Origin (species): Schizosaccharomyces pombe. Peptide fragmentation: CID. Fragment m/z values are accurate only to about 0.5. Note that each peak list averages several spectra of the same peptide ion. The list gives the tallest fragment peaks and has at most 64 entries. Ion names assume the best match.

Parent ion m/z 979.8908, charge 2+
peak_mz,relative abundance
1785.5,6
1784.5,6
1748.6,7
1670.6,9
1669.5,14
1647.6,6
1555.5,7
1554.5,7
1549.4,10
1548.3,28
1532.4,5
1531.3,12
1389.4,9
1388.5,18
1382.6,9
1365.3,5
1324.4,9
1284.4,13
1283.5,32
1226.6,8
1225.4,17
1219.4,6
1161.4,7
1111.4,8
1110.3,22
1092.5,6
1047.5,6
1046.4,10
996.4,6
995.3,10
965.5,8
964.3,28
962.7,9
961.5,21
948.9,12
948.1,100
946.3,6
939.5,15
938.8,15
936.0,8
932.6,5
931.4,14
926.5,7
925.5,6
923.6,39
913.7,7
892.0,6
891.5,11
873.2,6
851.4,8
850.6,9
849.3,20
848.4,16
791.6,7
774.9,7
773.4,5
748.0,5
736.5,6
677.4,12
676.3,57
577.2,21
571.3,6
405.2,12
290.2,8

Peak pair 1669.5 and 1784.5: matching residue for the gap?
The gap comes to 115.0. The residue that fits is aspartate (D), residue mass 115.0.

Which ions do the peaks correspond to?
y2 +DR 290.2, y3 +D 405.2, y5 +GD 577.2, y6 +V 676.3, y8 +GD 848.4, y9 +M(+15.99) 995.3, y10 +D 1110.3, y11 +D 1225.4, y12 +Y 1388.5, y13 +C(+57.02) 1548.3, y13 2+ 774.9, y14 +V 1647.6, y15 +T 1748.6, y16 2+ +P 923.6, b5 571.3, b7 +YD 849.3, b8 +D 964.3, b11 +M(+15.99)GD 1283.5, b12 +V 1382.6, b14 +GD 1554.5, b15 +D 1669.5, b16 +D 1784.5, y7-H2O 773.4, y10-H2O 1092.5, b8-H2O 946.3, y6 isotope 677.4, y9 isotope 996.4, y11 isotope 1226.6, b11 isotope 1284.4, y12 isotope 1389.4, y13 isotope 1549.4, b14 isotope 1555.5, b15 isotope 1670.6, b16 isotope 1785.5

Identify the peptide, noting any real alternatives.
IPTVC(+57.02)YDDM(+15.99)GDVGDDDR
Posterior probability: 99%
Close rivals: -

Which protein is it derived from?
Uncharacterized carboxypeptidase C24C9.08 (SPAC24C9.08, O13968), residues 130 to 146.

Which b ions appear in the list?
b5, b7, b8, b11, b12, b14, b15 and b16.

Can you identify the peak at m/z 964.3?
m/z 964.3 is identified as b8, representing the first 8 residues (IPTVCYDD), charge 1+.